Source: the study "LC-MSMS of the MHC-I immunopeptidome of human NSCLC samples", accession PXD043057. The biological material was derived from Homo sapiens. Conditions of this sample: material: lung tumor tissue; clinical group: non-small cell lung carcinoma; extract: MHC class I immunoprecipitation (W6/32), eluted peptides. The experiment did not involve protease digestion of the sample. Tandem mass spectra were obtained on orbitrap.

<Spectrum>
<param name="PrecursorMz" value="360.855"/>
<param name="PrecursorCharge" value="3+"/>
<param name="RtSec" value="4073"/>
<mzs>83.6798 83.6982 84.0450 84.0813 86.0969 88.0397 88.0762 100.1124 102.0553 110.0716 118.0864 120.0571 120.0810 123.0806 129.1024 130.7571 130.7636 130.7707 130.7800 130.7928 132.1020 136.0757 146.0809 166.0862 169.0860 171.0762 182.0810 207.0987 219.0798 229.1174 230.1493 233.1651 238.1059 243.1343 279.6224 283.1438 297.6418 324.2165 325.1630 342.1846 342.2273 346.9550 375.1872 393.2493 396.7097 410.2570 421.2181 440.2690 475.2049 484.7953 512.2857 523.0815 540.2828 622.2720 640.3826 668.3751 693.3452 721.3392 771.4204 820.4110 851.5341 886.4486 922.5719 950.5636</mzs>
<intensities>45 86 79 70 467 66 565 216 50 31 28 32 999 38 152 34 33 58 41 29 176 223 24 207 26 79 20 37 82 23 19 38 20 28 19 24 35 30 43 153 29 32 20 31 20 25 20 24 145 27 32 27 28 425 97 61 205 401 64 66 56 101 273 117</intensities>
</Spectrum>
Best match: HEAHFVVEL - 98%
Calculated mass: 1079.5400 Da | Matched intensity: 46% | Cleavages seen: 5 of 8 | Organism: Homo sapiens | Observed mass: 1079.543 Da
Marked peaks: y1 at 132.1020, b4 at 475.2049, b4(2+) at 238.1059, b5 at 622.2720, b6 at 721.3392, b7 at 820.4110, y2-18 at 243.1343, a6 at 693.3452, int VE at 229.1174, immonium E-18 at 84.0450, immonium L/I at 86.0969, immonium E at 102.0553, immonium H at 110.0716, immonium F at 120.0810